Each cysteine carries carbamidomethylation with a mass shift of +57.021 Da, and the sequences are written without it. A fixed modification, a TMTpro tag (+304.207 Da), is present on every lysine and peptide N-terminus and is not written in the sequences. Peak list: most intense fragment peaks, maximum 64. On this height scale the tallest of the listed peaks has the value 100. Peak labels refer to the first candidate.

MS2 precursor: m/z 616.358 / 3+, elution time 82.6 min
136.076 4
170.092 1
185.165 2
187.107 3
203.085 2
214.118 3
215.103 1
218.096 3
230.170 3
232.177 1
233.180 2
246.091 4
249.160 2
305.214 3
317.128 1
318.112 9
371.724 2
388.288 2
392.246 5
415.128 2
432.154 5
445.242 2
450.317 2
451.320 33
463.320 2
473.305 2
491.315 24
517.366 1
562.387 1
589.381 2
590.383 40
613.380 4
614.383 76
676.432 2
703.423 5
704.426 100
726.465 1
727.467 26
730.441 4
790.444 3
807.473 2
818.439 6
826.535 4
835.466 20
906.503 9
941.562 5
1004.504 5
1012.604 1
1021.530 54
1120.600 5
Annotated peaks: y1 at 451.320, y2 at 614.383, y3 at 727.467, y4 at 826.535, y5 at 941.562, y6 at 1012.604, b1 at 392.246, b2 at 491.315, b3 at 590.383, b4 at 704.426, b5 at 835.466, b6 at 906.503, b7 at 1021.530, b8 at 1120.600, b2-18 at 473.305, b5-17 at 818.439, b7-17 at 1004.504, a2 at 463.320, a3 at 562.387, a4 at 676.432, a5 at 807.473, int. DV-28 at 187.107, int. MA at 203.085, int. VN at 214.118, int. DV at 215.103, int. NM-28 at 218.096, int. NM at 246.091, int. NMA at 317.128, int. MAD at 318.112, int. NMAD at 432.154, imm. Y at 136.076, tag ion at 305.214
Peptide matches: {"SVVNMADVIYK": "near certain, 99%"}
Mods: only the fixed ones
Formula: C71[13C]14H141N15[15N]4O23S
Calculated mass: 1846.0520 Da
Explained intensity: 92%
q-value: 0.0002
Precursor neutral mass: 1846.052 Da
Residues whose order the peaks leave open: none

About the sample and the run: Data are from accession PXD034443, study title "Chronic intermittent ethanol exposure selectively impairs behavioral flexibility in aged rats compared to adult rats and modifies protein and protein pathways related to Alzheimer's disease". Sample origin: Rattus norvegicus. Sample conditions: material: hippocampus; time: young adult (8 weeks old at start); tmt mix: ethanol gavage and water gavage rats; fraction: 10. Protein digestion was performed with trypsin. Acquisition instrument: Q Exactive HF.